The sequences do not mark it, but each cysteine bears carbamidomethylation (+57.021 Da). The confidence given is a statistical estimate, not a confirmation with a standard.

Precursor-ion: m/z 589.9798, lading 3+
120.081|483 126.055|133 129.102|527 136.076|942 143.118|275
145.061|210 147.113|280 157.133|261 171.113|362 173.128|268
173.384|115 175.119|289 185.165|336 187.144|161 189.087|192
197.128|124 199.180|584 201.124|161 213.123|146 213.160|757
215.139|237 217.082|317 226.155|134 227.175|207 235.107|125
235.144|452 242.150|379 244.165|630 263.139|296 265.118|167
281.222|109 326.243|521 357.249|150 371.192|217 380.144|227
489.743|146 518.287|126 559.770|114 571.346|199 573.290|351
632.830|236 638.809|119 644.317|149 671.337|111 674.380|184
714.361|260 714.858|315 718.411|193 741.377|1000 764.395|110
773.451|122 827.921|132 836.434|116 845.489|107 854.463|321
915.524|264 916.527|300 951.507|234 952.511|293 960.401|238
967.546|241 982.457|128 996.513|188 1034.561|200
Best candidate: LGAVYTEGGFVEGVNKK - confident, 99%
Monoisotopic mass: 1766.9203 Da
Precursor error: -1.5 ppm
Share of listed intensity explained: 27%
Bond coverage: 9 of 16
Measured neutral mass: 1766.918 Da
Order not shown by the fragments: T6-E7, G8-F10, E12-K16
Matched peaks: 136.076 = immonium Y; 129.102 = y1-H2O; 120.081 = immonium F; 242.150 = b3; 171.113 = b2; 714.858 = y13^2 M+1; 147.113 = y1; 143.118 = a2; 714.361 = y13^2; 632.830 = y12^2; 1034.561 = y10; 674.380 = y6; 827.921 = y16^2; 773.451 = y7

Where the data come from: The sample: organism: human gut microbiota; material: fecal microbes (stool). Digestion: trypsin. Spectra were acquired by HCD fragmentation; the instrument was Orbitrap Fusion.